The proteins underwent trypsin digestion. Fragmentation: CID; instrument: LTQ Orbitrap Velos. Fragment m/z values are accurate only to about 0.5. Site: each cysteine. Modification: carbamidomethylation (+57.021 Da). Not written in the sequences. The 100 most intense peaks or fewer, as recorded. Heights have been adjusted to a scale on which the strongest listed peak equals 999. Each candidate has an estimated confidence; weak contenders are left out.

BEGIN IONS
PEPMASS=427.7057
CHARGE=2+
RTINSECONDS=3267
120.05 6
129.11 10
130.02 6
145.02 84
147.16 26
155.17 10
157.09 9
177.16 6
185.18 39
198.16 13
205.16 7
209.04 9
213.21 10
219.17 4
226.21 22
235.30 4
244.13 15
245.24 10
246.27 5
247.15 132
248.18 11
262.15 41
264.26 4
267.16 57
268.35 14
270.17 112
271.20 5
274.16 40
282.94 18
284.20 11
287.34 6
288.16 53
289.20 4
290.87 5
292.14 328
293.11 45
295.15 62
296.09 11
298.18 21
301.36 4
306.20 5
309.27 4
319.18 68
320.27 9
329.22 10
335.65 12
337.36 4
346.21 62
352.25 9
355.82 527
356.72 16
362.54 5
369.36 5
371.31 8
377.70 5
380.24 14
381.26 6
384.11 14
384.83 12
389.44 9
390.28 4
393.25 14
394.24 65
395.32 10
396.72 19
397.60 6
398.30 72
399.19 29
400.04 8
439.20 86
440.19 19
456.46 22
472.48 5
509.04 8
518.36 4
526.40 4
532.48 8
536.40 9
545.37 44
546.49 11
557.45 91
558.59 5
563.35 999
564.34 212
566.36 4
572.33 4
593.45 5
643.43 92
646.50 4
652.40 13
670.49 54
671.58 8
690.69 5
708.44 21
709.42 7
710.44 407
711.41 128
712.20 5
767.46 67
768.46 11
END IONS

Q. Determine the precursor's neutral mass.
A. 853.397 Da. Working: subtract the proton mass 1.00728 from the m/z, then multiply by 2.

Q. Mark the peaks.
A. b2 at 145.02, y1 at 147.16, y2 at 262.15, b3-H2O at 274.16, b3 at 292.14, y3 at 319.18, y6++ at 355.82, y4-H2O at 398.30, b4 at 439.20, b4 iso1 at 440.19, y5-H2O at 545.37, y5-H2O iso1 at 546.49, y5 at 563.35, y5 iso1 at 564.34, b7 at 708.44, b7 iso1 at 709.42, y6 at 710.44, y6 iso1 at 711.41, y7 at 767.46, y7 iso1 at 768.46

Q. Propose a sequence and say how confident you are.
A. SGFFPGDK (near certain, 99%)

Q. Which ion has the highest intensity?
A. The peak at m/z 563.35 comes from y5, that is, the last 5 residues (FPGDK), charge 1+.